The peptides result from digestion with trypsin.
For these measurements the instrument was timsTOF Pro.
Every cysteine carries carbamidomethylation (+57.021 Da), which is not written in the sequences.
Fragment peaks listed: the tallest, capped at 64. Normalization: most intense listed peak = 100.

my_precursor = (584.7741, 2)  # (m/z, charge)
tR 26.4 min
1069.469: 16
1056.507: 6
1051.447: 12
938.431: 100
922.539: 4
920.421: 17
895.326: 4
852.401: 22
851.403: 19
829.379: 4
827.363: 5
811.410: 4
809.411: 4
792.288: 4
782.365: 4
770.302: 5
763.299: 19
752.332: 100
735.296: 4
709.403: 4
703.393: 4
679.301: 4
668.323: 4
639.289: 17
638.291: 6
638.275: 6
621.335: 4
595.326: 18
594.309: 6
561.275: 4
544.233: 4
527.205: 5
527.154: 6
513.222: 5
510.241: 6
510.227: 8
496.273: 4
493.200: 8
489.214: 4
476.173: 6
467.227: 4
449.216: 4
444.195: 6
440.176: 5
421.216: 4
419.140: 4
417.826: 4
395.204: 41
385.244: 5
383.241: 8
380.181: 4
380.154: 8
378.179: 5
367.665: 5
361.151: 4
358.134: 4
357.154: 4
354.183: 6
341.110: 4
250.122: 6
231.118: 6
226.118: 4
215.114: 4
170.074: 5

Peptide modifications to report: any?
None.

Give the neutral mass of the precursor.
1167.534 Da. Working: subtract the proton mass 1.00728 from the m/z, then multiply by 2.

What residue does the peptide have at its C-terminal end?
That is arginine (R).

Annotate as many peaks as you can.
215.11 (y2-NH3), 231.12 (b2), 358.13 (int NGAD), 367.67 (y7-H2O++), 378.18 (y3-NH3), 395.20 (y3), 493.20 (y4-NH3), 510.23 (y4), 638.29 (y6), 735.30 (y7-NH3), 752.33 (y7), 851.40 (y8), 920.42 (y9-H2O), 938.43 (y9), 1051.45 (y10-H2O), 1069.47 (y10)

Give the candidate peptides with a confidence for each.
* VMSVNGADYGR (0.99)

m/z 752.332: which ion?
At m/z 752.332: y7, corresponding to the last 7 residues (NGADYGR), charge 1+.

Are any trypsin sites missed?
No missed cleavages.

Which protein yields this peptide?
SUEL-type lectin domain-containing protein (LOC116040851, A0A8D0CRE0, Sander lucioperca), residues 125 to 135.

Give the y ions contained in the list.
y3, y4, y6, y7, y8, y9 and y10.